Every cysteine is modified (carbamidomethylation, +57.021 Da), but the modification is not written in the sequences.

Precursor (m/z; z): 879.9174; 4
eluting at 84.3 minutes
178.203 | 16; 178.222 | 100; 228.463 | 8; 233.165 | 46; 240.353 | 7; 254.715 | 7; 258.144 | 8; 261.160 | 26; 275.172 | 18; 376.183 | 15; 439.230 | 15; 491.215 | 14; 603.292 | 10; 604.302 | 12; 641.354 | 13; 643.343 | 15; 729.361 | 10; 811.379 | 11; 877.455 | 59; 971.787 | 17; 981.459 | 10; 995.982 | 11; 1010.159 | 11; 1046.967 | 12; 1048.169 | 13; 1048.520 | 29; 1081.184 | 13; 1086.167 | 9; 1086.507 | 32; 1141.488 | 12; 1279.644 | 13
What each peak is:
y2: 275.172
y6: 643.343
y8: 877.455
y8++: 439.230
y12: 1279.644
y26+++: 971.787
y29+++: 1086.167
b2: 261.160
b3: 376.183
b4: 491.215
b5: 604.302
y2-NH3: 258.144
a2: 233.165
int. PHGPVD: 603.292
y29+++ 13C: 1086.507
Possible sequences:
1) FLDDLGNAK(+114.04)SHLMSLYSACSSEVPHGPVDQK (confidence 90%)
Theoretical neutral mass: 3515.6450 Da; Error: -1.3 ppm; Share of listed intensity explained: 52%; Cleavages seen: 8 of 30; Order taken from the database: F1-L2, G6-C19, S20-V23, P24-H25, G26-D29, Q30-K31

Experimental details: Origin (species): Homo sapiens. Sample conditions: strain: HEK293T; material: cells; genotype: mysterin wild type overexpression; extract: K-ε-GG ubiquitin remnant peptide enrichment. Digestion enzyme: trypsin. The instrument was Orbitrap Fusion Lumos, and the fragmentation method was HCD.